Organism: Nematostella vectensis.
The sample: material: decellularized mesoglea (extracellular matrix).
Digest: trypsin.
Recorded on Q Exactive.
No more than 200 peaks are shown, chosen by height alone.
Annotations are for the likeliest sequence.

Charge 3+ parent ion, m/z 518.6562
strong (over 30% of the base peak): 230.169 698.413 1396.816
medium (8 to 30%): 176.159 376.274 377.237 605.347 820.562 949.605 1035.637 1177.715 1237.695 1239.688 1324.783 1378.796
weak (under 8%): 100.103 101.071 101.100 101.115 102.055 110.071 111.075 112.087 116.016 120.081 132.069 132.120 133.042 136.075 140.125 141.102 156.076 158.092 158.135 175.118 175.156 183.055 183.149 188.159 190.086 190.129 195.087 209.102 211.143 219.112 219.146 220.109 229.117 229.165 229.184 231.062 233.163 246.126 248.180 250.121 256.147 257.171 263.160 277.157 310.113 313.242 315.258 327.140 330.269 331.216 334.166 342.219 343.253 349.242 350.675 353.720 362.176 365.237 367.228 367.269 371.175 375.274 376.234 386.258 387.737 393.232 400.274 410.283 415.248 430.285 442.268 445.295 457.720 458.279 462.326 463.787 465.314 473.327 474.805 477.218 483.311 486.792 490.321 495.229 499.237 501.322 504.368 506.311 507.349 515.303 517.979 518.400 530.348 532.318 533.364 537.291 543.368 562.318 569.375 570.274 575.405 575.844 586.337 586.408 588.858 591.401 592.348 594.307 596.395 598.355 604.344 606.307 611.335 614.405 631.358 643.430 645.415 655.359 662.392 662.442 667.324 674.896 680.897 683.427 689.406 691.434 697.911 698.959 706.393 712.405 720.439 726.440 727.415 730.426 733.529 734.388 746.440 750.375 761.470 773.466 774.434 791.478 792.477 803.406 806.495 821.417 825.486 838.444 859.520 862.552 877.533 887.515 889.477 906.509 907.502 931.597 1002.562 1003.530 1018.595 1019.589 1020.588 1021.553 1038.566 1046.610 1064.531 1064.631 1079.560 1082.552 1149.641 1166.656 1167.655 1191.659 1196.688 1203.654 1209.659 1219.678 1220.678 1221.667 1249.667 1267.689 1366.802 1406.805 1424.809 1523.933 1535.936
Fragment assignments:
* 102.055 = Imm-E
* 120.081 = Imm-F
* 230.169 = tag ion
* 349.242 = a1
* 367.269 = y2(2+)
* 376.274 = y1
* 377.237 = b1
* 462.326 = a2
* 490.321 = b2
* 605.347 = b3
* 706.393 = a4
* 733.529 = y2
* 734.388 = b4
* 803.406 = b5-18
* 820.562 = y3
* 821.417 = b5
* 931.597 = y4-18
* 949.605 = y4
* 1064.631 = y5
* 1177.715 = y6
Best hit: [TMT6plex]-FLDESK[TMT6plex]K[TMT6plex]
Reliability: 99%
Lower-ranked matches: none in contention
Modified residues: a TMT 6/10/11-plex tag on the N-terminus, a TMT 6/10/11-plex tag on K6 and a TMT 6/10/11-plex tag on K7; Molecular formula: C63[13C]12H123N12[15N]3O19; Calculated mass: 1552.9433 Da; Precursor mass error: +2.2 ppm; Intensity explained: 26%; Bonds covered: 6 of 6; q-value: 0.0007; Organism: Nematostella vectensis; Measured neutral mass: 1552.947 Da